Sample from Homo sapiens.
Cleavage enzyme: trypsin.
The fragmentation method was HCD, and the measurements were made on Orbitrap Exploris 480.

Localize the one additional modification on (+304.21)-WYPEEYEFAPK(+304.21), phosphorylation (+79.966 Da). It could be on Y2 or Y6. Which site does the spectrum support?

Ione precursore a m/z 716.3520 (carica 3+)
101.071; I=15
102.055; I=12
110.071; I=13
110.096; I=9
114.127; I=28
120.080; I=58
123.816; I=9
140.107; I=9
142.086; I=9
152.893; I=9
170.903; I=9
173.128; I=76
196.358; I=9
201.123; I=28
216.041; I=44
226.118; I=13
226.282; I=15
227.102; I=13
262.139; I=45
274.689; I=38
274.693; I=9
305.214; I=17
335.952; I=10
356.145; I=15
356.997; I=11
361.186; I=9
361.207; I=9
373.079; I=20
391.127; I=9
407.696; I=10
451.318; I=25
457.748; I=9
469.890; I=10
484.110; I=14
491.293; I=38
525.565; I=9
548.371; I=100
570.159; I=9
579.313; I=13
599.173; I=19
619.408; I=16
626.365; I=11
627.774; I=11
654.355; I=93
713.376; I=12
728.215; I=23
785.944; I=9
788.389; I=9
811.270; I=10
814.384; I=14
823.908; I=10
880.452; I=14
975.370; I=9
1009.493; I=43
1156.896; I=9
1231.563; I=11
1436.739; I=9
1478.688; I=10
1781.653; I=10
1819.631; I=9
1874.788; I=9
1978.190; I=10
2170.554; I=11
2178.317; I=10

The modified site is Y6, giving (+304.21)-WYPEEY(+79.97)EFAPK(+304.21). Take b_2 at 654.355, b_4 at 880.452 and b_5 at 1009.493: this evidence fits Y6 and not Y2.

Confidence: 99%
Explained peaks: 451.318 y_1 | 548.371 y_2 | 274.689 y_2++ | 619.408 y_3 | 491.293 b_1 | 654.355 b_2 | 880.452 b_4 | 1009.493 b_5 | 626.365 a_2 | 356.145 PEE internal | 599.173 PEEY(+79.97) internal | 728.215 PEEY(+79.97)E internal | 102.055 imm. E | 120.080 imm. F | 216.041 imm. Y(ph) | 305.214 whole tag